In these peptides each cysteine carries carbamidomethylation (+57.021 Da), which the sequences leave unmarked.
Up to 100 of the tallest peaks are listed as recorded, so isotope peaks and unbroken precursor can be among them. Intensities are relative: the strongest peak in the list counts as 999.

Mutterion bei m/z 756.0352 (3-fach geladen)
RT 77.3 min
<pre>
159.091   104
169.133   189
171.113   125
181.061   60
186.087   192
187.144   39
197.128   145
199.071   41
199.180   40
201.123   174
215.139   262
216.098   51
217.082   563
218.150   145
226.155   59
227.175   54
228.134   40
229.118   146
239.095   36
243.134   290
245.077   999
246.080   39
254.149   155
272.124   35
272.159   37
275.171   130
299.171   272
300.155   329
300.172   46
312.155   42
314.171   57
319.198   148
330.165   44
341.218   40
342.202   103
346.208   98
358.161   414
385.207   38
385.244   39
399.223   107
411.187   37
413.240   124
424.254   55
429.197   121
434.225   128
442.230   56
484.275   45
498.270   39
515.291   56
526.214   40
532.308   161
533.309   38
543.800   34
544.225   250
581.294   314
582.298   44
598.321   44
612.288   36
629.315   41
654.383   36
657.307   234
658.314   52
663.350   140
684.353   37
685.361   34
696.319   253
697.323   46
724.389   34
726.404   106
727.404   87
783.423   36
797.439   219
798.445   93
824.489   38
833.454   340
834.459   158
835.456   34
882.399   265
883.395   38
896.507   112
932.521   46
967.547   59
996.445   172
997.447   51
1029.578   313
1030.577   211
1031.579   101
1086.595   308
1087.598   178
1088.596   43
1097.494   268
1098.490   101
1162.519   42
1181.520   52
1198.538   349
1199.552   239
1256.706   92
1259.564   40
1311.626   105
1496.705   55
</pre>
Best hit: DEIADIIGQITTNWDFN(+0.98)TAK
Est. probability: 99%
Elemental formula: C100H152N24O36 | Precursor error: +1.6 ppm | Share of listed intensity explained: 65% | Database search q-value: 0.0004 | Protein: Periplasmic sugar-binding protein (rbsB, B5Y8T2) | Taxon: Coprothermobacter proteolyticus | Observed mass: 2265.084 Da
Matched peaks: immonium W at 159.09, IG internal at 171.11, GQ internal at 186.09, IT-CO internal at 187.14, IT-H2O internal at 197.13, II-CO internal at 199.18, y2-NH3 at 201.12, IT internal at 215.14, TN internal at 216.10, a2 at 217.08, y2 at 218.15, II internal at 227.18, DI internal at 229.12, EI internal at 243.13, b2 at 245.08, b2 isotope at 246.08, IGQ internal at 299.17, IAD internal at 300.16, IGQ internal isotope at 300.17, EIA internal at 314.17, y3 at 319.20, a3 at 330.17, DII internal at 342.20, b3 at 358.16, DIIG internal at 399.22, b4-H2O at 411.19, IADI internal at 413.24, b4 at 429.20, y4 at 434.23, b5-H2O at 526.21, b5 at 544.23, y5 at 581.29, y5 isotope at 582.30, a6 at 629.32, b6 at 657.31, b6 isotope at 658.31, y6 at 696.32, y6 isotope at 697.32, y7 at 882.40, y7 isotope at 883.40, y8 at 996.45, y8 isotope at 997.45, y9 at 1097.49, y9 isotope at 1098.49, y10-NH3 at 1181.52, y10 at 1198.54, y10 isotope at 1199.55, y11 at 1311.63, y13 at 1496.71

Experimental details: Sample conditions: organism: SEM1b microbial consortium (Ruminiclostridium thermocellum, Coprothermobacter proteolyticus, Methanothermobacter thermautotrophicus and others); material: cells from culture; medium: spruce cellulose medium; time: 13 h. For digestion, trypsin was used. MS2 spectra: HCD, acquired on Q Exactive.